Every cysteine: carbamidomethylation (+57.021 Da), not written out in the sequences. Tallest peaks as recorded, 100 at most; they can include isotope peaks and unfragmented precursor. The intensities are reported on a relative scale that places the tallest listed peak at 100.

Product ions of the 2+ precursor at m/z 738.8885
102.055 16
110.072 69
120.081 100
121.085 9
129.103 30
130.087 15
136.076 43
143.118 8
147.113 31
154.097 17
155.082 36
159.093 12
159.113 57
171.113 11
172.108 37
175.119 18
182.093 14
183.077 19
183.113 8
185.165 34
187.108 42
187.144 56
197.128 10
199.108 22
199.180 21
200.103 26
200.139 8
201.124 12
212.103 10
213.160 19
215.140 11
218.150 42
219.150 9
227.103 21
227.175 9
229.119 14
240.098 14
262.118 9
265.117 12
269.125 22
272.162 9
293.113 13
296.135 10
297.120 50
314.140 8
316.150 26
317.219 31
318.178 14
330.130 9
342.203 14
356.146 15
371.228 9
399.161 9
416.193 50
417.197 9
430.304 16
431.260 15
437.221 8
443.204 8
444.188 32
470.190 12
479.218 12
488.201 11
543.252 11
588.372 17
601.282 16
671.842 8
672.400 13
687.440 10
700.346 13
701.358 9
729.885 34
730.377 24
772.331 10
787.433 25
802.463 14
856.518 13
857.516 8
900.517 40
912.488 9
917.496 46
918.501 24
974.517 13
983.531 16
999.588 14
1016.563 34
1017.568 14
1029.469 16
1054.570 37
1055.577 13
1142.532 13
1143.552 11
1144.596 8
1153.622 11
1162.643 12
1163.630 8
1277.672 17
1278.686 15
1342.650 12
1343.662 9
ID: QAGGFVDDVSALVAK
Reliability: very strong
Mods: none
Molecular formula: C65H105N17O22
Bonds covered: 11 of 14
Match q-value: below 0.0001
Measured neutral mass: 1475.762 Da
Order not shown by the fragments: Q1-A2, S10-A11
Fragment ions: 147.11: y1; 218.15: y2; 317.22: y3; 430.30: y4; 588.37: y6; 687.44: y7; 802.46: y8; 917.50: y9; 1016.56: y10; 1163.63: y11; 1277.67: y13; 200.10: b2; 129.10: y1-18; 130.09: y1-17; 200.14: y2-18; 201.12: y2-17; 182.09: b2-18; 183.08: b2-17; 240.10: b3-17; 296.14: b4-18; 297.12: b4-17; 443.20: b5-18; 444.19: b5-17; 543.25: b6-17; 772.33: b8-18; 1029.47: b11-18; 172.11: a2; 729.89: prec-18^2+; 730.38: prec-17^2+; 262.12: int. GGF; 272.16: int. SAL; 330.13: int. VDD; 371.23: int. VSAL; 120.08: imm(F); 121.09: imm(F) iso1; 918.50: y9 iso1; 1017.57: y10 iso1; 1278.69: y13 iso1
Looks chimeric with: SVEYVLDLQLGGGK/2 at m/z 739.40, with 187.11: b2; 316.15: b3; 318.18: y4; 431.26: y5; 479.22: b4; 672.40: y7; 787.43: y8; 900.52: y9; 999.59: y10; 1162.64: y11

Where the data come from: Digested with trypsin. Peptides were fragmented with HCD.